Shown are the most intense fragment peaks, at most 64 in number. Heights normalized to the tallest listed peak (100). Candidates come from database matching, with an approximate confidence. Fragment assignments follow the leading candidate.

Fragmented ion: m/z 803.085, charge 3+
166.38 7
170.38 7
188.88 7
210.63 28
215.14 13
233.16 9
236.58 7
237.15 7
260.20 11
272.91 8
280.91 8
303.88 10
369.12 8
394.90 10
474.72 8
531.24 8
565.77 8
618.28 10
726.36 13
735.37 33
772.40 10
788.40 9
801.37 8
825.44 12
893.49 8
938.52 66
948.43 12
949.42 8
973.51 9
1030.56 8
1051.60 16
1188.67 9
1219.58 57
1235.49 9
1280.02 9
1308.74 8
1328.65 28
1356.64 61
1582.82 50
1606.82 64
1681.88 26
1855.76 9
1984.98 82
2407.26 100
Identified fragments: 1984.98 [b18], 938.52 [y8], 1356.64 [b12], 1219.58 [b11], 1582.82 [b14], 735.37 [b13^2], 1328.65 [a12], 1681.88 [b15], 1051.60 [y9], 726.36 [y6], 948.43 [b8], 825.44 [y7], 260.20 [y2], 1188.67 [y10], 973.51 [y18^2], 565.77 [b10-H2O^2], 801.37 [b7], 474.72 [b8^2]
Proposed sequence: DRW[Trp->Kynurenin]PGGQFVTAHIIVSTDYLK, fairly confident
Formula: C110H167N29O32; Bond coverage: 10 of 20; Protein: ABC uptake transporter, substrate-binding protein (NVIE_024150, A0A060HND3); Taxon: Nitrososphaera viennensis; Precursor neutral mass: 2406.233 Da

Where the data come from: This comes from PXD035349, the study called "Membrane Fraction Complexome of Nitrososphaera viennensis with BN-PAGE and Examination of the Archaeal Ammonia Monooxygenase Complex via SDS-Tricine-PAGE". The sample derives from Nitrososphaera viennensis EN76. Membrane fractions were isolated by ultracentrifugation, solubilised with DDM and separated by 3-12% BN-PAGE or 15% SDS-Tricine-PAGE. Gel bands were reduced, alkylated and digested with trypsin, chymotrypsin or GluC, then desalted on C18 StageTips. Analysis by nanoLC-MS/MS on a Q Exactive HF-X with HCD. Sample conditions: strain: EN76; material: membrane fraction; medium: freshwater medium with ammonium chloride and pyruvate; setting: continuous bioreactor culture; extract: n-dodecyl-beta-D-maltoside solubilised membrane proteins, gel bands. Digestion was done with trypsin. Fragment peaks have been charge-reduced to 1+ wherever their charge could be determined.